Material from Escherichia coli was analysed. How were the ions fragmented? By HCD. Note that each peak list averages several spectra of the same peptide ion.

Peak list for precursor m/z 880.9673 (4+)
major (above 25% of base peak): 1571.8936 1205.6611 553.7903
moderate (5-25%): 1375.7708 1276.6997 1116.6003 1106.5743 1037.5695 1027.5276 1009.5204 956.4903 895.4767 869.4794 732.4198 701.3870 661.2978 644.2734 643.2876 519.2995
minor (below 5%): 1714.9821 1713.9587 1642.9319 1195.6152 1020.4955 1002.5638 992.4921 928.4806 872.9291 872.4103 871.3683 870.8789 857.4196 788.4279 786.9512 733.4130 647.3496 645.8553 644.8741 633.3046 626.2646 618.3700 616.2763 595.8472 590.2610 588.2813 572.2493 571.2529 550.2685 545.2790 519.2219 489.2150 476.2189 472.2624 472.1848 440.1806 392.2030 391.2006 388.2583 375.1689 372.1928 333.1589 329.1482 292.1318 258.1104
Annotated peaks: 333.1589 is b3, 519.2219 is b5, 572.2493 is b6-H2O, 590.2610 is b6, 633.3046 is a7, 643.2876 is b7-H2O, 644.2734 is b7-NH3, 661.2978 is b7, 857.4196 is b9, 956.4903 is b10, 1009.5204 is b11-H2O, 1027.5276 is b11, 1106.5743 is b12-H2O, 1195.6152 is b13
Suggested sequence: FGQGEAAPVVAPAPAPAPEVQTKHFTLKSDVLFT - 60%; something else - 40%